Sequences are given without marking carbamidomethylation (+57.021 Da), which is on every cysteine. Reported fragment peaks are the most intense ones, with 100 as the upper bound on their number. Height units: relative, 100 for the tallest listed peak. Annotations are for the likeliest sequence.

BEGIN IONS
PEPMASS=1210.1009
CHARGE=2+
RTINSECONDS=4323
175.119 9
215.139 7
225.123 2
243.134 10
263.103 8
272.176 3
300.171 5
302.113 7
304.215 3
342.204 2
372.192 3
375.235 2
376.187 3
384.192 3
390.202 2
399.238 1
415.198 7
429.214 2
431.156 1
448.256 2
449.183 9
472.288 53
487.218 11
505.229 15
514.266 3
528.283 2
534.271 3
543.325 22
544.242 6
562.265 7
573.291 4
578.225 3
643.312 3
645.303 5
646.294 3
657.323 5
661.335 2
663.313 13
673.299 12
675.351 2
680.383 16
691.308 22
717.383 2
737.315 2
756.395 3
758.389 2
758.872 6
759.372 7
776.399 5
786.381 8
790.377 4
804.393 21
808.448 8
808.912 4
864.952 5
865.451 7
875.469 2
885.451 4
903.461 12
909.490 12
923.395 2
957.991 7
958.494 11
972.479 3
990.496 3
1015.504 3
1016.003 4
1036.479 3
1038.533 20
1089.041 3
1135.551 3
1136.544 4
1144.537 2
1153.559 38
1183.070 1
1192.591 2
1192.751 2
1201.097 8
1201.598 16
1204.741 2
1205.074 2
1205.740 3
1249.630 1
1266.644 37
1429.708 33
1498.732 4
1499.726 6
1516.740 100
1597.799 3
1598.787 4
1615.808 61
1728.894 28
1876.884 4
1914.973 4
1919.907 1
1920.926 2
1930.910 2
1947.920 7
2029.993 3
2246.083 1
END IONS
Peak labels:
175.119: y1
375.235: y3
472.288: y4
543.325: y5
680.383: y6
808.448: y7
909.490: y8
1038.533: y9
1429.708: y12
1516.740: y13
758.872: y13++
1615.808: y14
1728.894: y15
864.952: y15++
1914.973: y16
957.991: y16++
2029.993: y17
1015.504: y17++
1089.041: y18++
243.134: b2
390.202: b3
505.229: b4
691.308: b5
804.393: b6
903.461: b7
990.496: b8
1153.559: b9
1266.644: b10
1876.884: b15
1947.920: b16
1498.732: y13-H2O
1499.726: y13-NH3
1597.799: y14-H2O
1598.787: y14-NH3
225.123: b2-H2O
372.192: b3-H2O
487.218: b4-H2O
673.299: b5-H2O
786.381: b6-H2O
885.451: b7-H2O
972.479: b8-H2O
1135.551: b9-H2O
215.139: a2
663.313: a5
776.399: a6
875.469: a7
1919.907: a16
1201.097: precursor-H2O++
1201.598: precursor-NH3++
263.103: int. FD
272.176: int. WL-CO
300.171: int. WL
302.113: int. DW
376.187: int. LFD
399.238: int. WLV
415.198: int. DWL
449.183: int. FDW
514.266: int. DWLV
562.265: int. LFDW
759.372: y13++ isotope
865.451: y15++ isotope
958.494: y16++ isotope
1016.003: y17++ isotope
1920.926: a16 isotope
Candidate: ELFDWLVSYIDETQHAPSIR
Confidence: 99%
Modifications: none; Formula: C111H163N27O34; Backbone bonds with an ion: 17 of 19; Source protein: Transcription regulator LexA (lexA, P73722); Measured neutral mass: 2418.187 Da

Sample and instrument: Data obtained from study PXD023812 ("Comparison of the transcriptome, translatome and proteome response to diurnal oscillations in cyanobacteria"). Sampled organism(s): Synechocystis sp. PCC 6803 substr. GT-I. Sample details: strain: PCC 6803 substrain GT-I; material: cells; medium: BG-11; setting: turbidostat photobioreactor, artificial day-night light regime, 7% CO2. Protein cleavage by trypsin. Precursors were fragmented using HCD; instrument: Q Exactive HF.